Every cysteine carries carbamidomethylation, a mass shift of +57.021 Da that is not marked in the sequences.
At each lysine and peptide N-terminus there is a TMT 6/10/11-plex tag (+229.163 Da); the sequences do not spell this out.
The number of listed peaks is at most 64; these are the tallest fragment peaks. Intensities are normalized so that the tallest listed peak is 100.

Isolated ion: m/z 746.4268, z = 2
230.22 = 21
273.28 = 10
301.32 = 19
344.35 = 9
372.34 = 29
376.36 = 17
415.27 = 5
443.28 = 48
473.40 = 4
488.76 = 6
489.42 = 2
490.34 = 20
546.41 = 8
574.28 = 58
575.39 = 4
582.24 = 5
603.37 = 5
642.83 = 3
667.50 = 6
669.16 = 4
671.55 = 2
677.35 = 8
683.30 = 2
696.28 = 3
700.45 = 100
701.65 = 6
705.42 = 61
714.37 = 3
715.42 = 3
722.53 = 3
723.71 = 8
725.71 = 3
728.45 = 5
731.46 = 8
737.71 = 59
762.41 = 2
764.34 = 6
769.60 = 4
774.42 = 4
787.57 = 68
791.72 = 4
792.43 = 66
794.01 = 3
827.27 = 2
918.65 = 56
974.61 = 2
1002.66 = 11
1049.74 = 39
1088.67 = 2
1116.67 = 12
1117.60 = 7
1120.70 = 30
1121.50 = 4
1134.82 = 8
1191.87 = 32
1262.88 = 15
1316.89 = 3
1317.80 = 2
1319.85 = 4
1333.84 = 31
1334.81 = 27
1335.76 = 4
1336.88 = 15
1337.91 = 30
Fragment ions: 376.36 [y1 +K] | 490.34 [y2 +N] | 603.37 [y3 +L] | 700.45 [y4 +P] | 787.57 [y5 +S] | 918.65 [y6 +M] | 1049.74 [y7 +M] | 1120.70 [y8 +A] | 1191.87 [y9 +A] | 301.32 [b1 +A] | 372.34 [b2 +A] | 443.28 [b3 +A] | 574.28 [b4 +M] | 705.42 [b5 +M] | 792.43 [b6 +S] | 1002.66 [b8 +PL] | 1116.67 [b9 +N] | 473.40 [y2-NH3] | 769.60 [y5-H2O] | 774.42 [b6-H2O] | 273.28 [a1] | 344.35 [a2] | 415.27 [a3] | 546.41 [a4] | 974.61 [a8] | 1088.67 [a9] | 737.71 [precursor-H2O++] | 575.39 [b4 iso1] | 1117.60 [b9 iso1] | 1121.50 [y8 iso1]
Candidate: AAAMMSPLNK
ID confidence: confident
Formula: C59[13C]8H116N14[15N]2O17S2
Monoisotopic mass: 1490.8355 Da
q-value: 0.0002
Source protein: V-type proton ATPase subunit H (PAPYR_4911, A0ABQ8UIR4)
Location: 458-467

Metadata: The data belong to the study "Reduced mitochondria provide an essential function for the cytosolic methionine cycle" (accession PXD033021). Sample from Paratrimastix pyriformis. Experimental condition: material: cells; tmt channels: differential centrifugation subcellular fractions (LOPIT). The peptides result from digestion with trypsin. Run on Orbitrap Fusion, fragmented with CID. Fragment m/z values are accurate only to about 0.5.